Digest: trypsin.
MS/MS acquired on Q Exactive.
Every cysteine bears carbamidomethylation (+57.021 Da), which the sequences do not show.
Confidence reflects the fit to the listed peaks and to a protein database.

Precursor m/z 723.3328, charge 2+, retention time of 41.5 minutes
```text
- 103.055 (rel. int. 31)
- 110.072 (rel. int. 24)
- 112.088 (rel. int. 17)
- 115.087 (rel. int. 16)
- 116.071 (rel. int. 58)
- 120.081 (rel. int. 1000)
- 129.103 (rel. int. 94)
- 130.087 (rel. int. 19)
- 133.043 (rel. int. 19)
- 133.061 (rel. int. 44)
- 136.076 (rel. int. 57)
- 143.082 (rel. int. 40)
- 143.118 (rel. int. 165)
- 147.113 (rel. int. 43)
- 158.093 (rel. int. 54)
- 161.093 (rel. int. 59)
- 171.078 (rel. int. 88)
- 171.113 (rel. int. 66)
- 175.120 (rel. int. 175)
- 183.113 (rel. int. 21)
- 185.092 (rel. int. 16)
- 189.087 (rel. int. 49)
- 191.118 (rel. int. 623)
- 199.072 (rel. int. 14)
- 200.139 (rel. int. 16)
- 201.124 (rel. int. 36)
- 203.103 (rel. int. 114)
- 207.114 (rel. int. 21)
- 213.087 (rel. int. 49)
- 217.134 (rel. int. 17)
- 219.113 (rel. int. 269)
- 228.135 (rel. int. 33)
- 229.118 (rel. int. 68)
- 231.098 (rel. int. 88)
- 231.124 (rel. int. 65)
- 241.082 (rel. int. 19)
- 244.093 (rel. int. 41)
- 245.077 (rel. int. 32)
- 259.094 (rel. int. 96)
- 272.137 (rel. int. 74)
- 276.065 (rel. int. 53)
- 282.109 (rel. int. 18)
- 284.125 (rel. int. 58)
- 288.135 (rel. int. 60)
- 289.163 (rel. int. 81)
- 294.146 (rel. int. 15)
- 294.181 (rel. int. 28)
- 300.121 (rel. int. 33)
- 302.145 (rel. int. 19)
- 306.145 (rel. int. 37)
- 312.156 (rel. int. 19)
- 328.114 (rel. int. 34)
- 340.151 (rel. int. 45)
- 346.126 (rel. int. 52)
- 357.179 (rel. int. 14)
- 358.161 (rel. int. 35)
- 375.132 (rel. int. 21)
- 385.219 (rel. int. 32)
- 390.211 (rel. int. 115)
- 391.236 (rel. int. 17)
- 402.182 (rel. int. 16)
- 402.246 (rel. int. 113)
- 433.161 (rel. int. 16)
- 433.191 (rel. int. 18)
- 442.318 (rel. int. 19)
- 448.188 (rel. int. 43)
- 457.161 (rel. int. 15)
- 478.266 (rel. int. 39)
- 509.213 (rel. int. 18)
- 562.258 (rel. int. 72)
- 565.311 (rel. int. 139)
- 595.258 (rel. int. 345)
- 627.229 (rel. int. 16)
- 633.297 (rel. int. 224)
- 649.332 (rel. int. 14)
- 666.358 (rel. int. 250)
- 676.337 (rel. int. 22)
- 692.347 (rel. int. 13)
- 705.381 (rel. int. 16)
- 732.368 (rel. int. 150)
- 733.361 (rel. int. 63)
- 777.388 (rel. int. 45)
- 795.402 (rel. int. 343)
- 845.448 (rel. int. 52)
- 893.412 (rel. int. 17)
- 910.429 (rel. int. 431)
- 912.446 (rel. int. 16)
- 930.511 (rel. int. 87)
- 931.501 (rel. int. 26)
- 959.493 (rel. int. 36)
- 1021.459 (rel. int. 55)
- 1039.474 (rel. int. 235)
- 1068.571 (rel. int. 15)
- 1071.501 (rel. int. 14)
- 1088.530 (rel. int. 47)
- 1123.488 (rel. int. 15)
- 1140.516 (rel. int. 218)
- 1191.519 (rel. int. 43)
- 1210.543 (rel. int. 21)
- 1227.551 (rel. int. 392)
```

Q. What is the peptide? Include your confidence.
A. AFSTEDETYLNR
Confidence: secure

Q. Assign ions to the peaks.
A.
m/z 175.120: y1 +R
m/z 289.163: y2 +N
m/z 402.246: y3 +L
m/z 565.311: y4 +Y
m/z 666.358: y5 +T
m/z 795.402: y6 +E
m/z 910.429: y7 +D
m/z 1039.474: y8 +E
m/z 1140.516: y9 +T
m/z 1227.551: y10 +S
m/z 219.113: b2 +AF
m/z 306.145: b3 +S
m/z 158.093: y1-NH3
m/z 272.137: y2-NH3
m/z 385.219: y3-NH3
m/z 649.332: y5-NH3
m/z 777.388: y6-H2O
m/z 1021.459: y8-H2O
m/z 1123.488: y9-NH3
m/z 288.135: b3-H2O
m/z 191.118: a2
m/z 161.093: int(ST-CO)
m/z 171.078: int(ST-H2O)
m/z 189.087: int(ST)
m/z 200.139: int(LN-CO)
m/z 203.103: int(TE-CO)
m/z 213.087: int(TE-H2O)
m/z 228.135: int(LN)
m/z 231.098: int(TE)
m/z 245.077: int(ED)
m/z 328.114: int(TED-H2O)
m/z 346.126: int(TED)
m/z 433.161: int(STED)
m/z 112.088: Imm-R-NH3
m/z 120.081: Imm-F
m/z 136.076: Imm-Y

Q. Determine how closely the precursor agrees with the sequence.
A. The calculated m/z equals 723.3308; accordingly, the error equals +2.8 ppm.

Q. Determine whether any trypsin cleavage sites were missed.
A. Zero.

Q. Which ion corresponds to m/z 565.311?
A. m/z 565.311 is due to y4, that is, the last 4 residues (YLNR), charge 1+.

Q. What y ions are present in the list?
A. y1, y2, y3, y4, y5, y6, y7, y8, y9 and y10.